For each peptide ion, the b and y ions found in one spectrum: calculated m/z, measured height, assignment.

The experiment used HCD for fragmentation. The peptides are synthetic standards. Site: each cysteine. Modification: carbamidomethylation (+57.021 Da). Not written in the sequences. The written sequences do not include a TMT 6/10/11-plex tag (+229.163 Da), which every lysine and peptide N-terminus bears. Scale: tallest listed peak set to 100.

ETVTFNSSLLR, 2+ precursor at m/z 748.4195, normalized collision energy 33
175.119 → 100 = y1
359.213 → 88 = b1
460.260 → 50 = b2
559.329 → 50 = b3
660.377 → 38 = b4
689.394 → 12 = y6
807.445 → 25 = b5
836.462 → 12 = y7
921.488 → 12 = b6
937.510 → 38 = y8
1036.579 → 12 = y9
1095.552 → 12 = b8
1137.626 → 38 = y10
1208.636 → 12 = b9

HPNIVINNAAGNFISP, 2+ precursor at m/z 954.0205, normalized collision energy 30
116.071 → 6 = y1
203.103 → 12 = y2
316.187 → 1 = y3
367.229 → 30 = b1
566.327 → 31 = b8^2+
578.325 → 4 = b3
601.846 → 70 = b9^2+
637.364 → 26 = b10^2+
665.875 → 20 = b11^2+
691.409 → 16 = b4
722.897 → 54 = b12^2+
790.477 → 28 = b5
796.431 → 100 = b13^2+
852.973 → 4 = b14^2+
896.489 → 4 = b15^2+
903.561 → 25 = b6
1017.604 → 9 = b7
1131.647 → 8 = b8
1202.684 → 12 = b9
1273.721 → 11 = b10
1330.743 → 4 = b11
1444.786 → 5 = b12
1591.854 → 2 = b13
1704.938 → 1 = b14

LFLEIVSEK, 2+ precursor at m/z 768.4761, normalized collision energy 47
343.254 → 100 = b1
376.276 → 38 = y1
490.323 → 78 = b2
505.318 → 12 = y2
592.350 → 31 = y3
603.407 → 39 = b3
691.419 → 17 = y4
732.449 → 79 = b4
804.503 → 8 = y5
845.533 → 15 = b5
933.545 → 4 = y6
944.602 → 3 = b6
1046.630 → 2 = y7
1193.698 → 2 = y8

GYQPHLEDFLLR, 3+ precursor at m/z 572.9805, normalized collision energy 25
175.119 → 21 = y1
288.203 → 3 = y2
401.287 → 1 = y3
406.716 → 100 = b5^2+
450.255 → 5 = b2
453.258 → 2 = y7^2+
463.258 → 40 = b6^2+
521.788 → 3 = y8^2+
527.780 → 22 = b7^2+
548.355 → 23 = y4
570.314 → 25 = y9^2+
578.314 → 48 = b3
585.293 → 42 = b8^2+
658.827 → 18 = b9^2+
663.382 → 18 = y5
675.366 → 2 = b4
715.369 → 22 = b10^2+
715.875 → 17 = y11^2+
771.911 → 9 = b11^2+
792.425 → 55 = y6
905.509 → 63 = y7
1042.568 → 7 = y8
1139.621 → 3 = y9

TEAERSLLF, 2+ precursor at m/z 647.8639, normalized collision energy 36
166.086 → 25 = y1
279.170 → 36 = y2
331.218 → 25 = b1
408.724 → 67 = b5^2+
418.237 → 3 = y7^2+
452.240 → 46 = b6^2+
460.260 → 49 = b2
508.782 → 74 = b7^2+
531.298 → 52 = b3
565.324 → 100 = b8^2+
635.388 → 54 = y5
660.340 → 84 = b4
764.430 → 8 = y6
835.467 → 71 = y7
903.473 → 5 = b6
964.510 → 44 = y8
1016.557 → 13 = b7
1129.641 → 5 = b8

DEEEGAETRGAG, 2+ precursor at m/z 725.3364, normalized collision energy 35
147.076 → 4 = y2
204.098 → 5 = y3
345.197 → 44 = b1
360.199 → 7 = y4
461.247 → 100 = y5
474.240 → 32 = b2
603.282 → 31 = b3
623.791 → 44 = b9^2+
652.302 → 6 = b10^2+
661.326 → 6 = y7
687.820 → 12 = b11^2+
718.348 → 49 = y8
732.325 → 41 = b4
789.346 → 27 = b5
847.390 → 27 = y9
860.383 → 43 = b6
976.433 → 24 = y10
989.426 → 63 = b7
1090.474 → 12 = b8
1105.476 → 33 = y11

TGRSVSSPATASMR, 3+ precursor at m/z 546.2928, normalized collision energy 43
175.119 → 100 = y1
272.674 → 21 = b3^2+
306.159 → 4 = y2
316.190 → 7 = b4^2+
331.218 → 8 = b1
367.187 → 6 = y7^2+
388.239 → 7 = b2
393.191 → 11 = y3
409.240 → 6 = b6^2+
452.756 → 17 = b7^2+
464.229 → 14 = y4
501.283 → 5 = b8^2+
536.801 → 28 = b9^2+
565.276 → 25 = y5
587.325 → 31 = b10^2+
622.843 → 10 = b11^2+
636.313 → 26 = y6
666.359 → 7 = b12^2+
733.366 → 44 = y7
820.398 → 12 = y8
907.430 → 17 = y9
1093.531 → 5 = y11

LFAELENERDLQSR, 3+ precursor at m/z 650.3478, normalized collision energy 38
175.119 → 43 = y1
262.151 → 13 = y2
343.254 → 38 = b1
387.714 → 31 = y6^2+
390.210 → 13 = y3
452.236 → 6 = y7^2+
490.323 → 25 = b2
503.294 → 65 = y4
509.257 → 51 = y8^2+
561.360 → 35 = b3
573.779 → 5 = y9^2+
618.321 → 30 = y5
630.321 → 55 = y10^2+
666.361 → 9 = b9^2+
690.402 → 100 = b4
694.842 → 4 = y11^2+
723.875 → 49 = b10^2+
730.360 → 15 = y12^2+
774.422 → 1 = y6
780.417 → 11 = b11^2+
803.486 → 27 = b5
803.895 → 35 = y13^2+
844.446 → 22 = b12^2+
887.962 → 17 = b13^2+
932.529 → 17 = b6
1046.572 → 3 = b7
1175.615 → 2 = b8

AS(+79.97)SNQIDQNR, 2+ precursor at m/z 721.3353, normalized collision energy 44
175.119 → 44 = y1
289.162 → 8 = y2
301.207 → 26 = b1
417.220 → 100 = y3
468.206 → 2 = b2
532.247 → 10 = y4
645.331 → 4 = y5
669.281 → 3 = b4
773.390 → 4 = y6
797.339 → 4 = b5
887.433 → 3 = y7
974.465 → 6 = y8

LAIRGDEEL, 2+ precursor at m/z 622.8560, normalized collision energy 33
132.102 → 8 = y1
261.145 → 3 = y2
342.242 → 17 = b4^2+
343.254 → 16 = b1
370.753 → 3 = b5^2+
414.291 → 11 = b2
428.266 → 100 = b6^2+
492.787 → 34 = b7^2+
527.375 → 11 = b3
557.309 → 40 = b8^2+
718.337 → 1 = y6
831.421 → 1 = y7
902.458 → 6 = y8

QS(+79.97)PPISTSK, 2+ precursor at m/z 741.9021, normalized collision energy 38
358.229 → 30 = b1
376.276 → 11 = y1
463.308 → 11 = y2
479.792 → 11 = y7^2+
525.227 → 12 = b2
564.355 → 11 = y3
651.387 → 22 = y4
764.472 → 4 = y5
832.417 → 1 = b5
861.524 → 19 = y6
958.577 → 100 = y7
1125.575 → 1 = y8

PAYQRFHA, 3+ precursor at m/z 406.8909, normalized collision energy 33
227.114 → 11 = y2
374.182 → 4 = y3
398.260 → 7 = b2
423.245 → 100 = b5^2+
496.779 → 30 = b6^2+
530.283 → 7 = y4
561.323 → 15 = b3
565.309 → 15 = b7^2+
658.342 → 11 = y5
689.382 → 4 = b4
821.405 → 3 = y6